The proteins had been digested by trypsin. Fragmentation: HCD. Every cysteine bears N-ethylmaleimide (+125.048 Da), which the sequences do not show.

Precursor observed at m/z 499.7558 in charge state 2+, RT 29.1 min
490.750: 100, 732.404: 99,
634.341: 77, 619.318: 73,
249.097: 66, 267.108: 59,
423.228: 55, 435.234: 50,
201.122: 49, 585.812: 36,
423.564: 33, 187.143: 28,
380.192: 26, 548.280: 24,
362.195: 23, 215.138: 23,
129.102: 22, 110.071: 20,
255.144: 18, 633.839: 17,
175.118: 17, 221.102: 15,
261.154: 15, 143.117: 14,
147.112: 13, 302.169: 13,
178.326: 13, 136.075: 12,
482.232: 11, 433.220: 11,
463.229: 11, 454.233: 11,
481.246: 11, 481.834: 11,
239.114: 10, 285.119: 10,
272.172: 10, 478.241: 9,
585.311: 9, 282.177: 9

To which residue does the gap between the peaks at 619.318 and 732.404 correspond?
Observed difference: 113.086. Matching residue: leucine or isoleucine (L/I). Residue mass: 113.084.

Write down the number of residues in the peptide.
Residues: 9.

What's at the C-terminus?
The residue is lysine (K).

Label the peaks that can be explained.
147.112 y(1) +K, 261.154 y(3) +GG, 548.280 y(5) +WT, 619.318 y(6) +A, 732.404 y(7) +L, 435.234 y(8)++ +H, 267.108 b(2) +EH, 380.192 b(3) +L, 129.102 y(1)-H2O, 249.097 b(2)-H2O, 433.220 b(4)-H2O, 239.114 a(2), 490.750 parent-H2O++, 110.071 Imm-H

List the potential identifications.
1) EHLAWTGGK 99%